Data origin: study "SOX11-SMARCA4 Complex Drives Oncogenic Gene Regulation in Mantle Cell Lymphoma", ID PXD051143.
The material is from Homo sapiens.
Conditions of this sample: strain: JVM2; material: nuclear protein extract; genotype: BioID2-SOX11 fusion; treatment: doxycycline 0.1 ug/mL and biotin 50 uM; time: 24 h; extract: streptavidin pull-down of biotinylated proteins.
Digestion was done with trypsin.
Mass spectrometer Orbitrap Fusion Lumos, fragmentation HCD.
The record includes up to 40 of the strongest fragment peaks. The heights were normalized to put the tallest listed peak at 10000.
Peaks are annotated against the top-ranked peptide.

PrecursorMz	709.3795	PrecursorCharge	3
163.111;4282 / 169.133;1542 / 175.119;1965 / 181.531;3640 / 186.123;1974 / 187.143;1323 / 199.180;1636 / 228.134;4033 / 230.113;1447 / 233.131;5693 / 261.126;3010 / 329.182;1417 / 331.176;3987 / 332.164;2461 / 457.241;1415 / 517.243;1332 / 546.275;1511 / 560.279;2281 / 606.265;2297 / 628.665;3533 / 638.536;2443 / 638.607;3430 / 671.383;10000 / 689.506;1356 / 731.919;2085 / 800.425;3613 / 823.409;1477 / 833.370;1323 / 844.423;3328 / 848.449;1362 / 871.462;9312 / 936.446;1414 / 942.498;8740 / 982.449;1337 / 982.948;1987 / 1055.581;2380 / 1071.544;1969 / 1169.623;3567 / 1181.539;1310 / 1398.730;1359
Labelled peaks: 175.119 y1, 671.383 y5, 800.425 y6, 871.462 y7, 942.498 y8, 1055.581 y9, 1169.623 y10, 261.126 b2, 332.164 b3, 517.243 b5, 844.423 b8, 1071.544 b10, 233.131 a2, 228.134 int. QV
Rank 1: M[+15.9949]IAGQVLDINLAAEPK[+58.0055]VNR
Match probability: 70%
Observed mass: 2125.117 Da